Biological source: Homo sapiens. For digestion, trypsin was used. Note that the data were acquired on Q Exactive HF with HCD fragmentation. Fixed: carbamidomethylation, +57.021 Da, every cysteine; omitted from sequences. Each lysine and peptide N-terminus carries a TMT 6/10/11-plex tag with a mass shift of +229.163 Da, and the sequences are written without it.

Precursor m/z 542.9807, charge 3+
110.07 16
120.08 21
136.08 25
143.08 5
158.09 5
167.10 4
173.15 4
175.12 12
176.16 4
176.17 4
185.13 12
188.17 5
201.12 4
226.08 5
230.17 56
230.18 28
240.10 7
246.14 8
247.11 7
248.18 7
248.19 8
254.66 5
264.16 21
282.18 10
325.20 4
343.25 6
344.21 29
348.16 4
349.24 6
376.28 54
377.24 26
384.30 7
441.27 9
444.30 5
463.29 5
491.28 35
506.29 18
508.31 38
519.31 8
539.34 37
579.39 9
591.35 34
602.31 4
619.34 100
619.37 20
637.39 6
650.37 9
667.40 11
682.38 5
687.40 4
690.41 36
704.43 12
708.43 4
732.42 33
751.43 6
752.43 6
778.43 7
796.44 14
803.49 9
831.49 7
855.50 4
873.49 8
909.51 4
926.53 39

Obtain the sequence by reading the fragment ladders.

For precursor m/z 542.9807 and charge 3+: neutral mass 1625.920 Da.

Take water plus a proton (19.018) as the start and read the y series from the C-terminus:
y1 376.28: +357.26 = K(+229.16)
y2 539.34: +163.06 = Y
y3 667.40: +128.06 = Q
y4 796.44: +129.04 = E
Interval from the last y ion to the full peptide (MH+): 830.49 = a stretch of undetermined residues

b series, N-terminal residue first, counted from a proton (1.007):
b1 377.24: +376.23 = F with the terminal +229.16
b2 491.28: +114.04 = N
b3 619.34: +128.06 = Q
b4 732.42: +113.08 = L/I
b5 831.49: +99.07 = V

The matched peptide is FNQLVEQYK, calculated mass 1625.918 Da. The ladders do not distinguish L from I.

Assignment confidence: 99%
Ion assignments: 120.08: F immonium, 136.08: Y immonium, 230.17: intact tag, 349.24: a1, 376.28: y1, 377.24: b1, 463.29: a2, 491.28: b2, 539.34: y2, 591.35: a3, 602.31: b3-NH3, 619.34: b3, 650.37: y3-NH3, 667.40: y3, 704.43: a4, 732.42: b4, 778.43: y4-H2O, 796.44: y4, 803.49: a5, 831.49: b5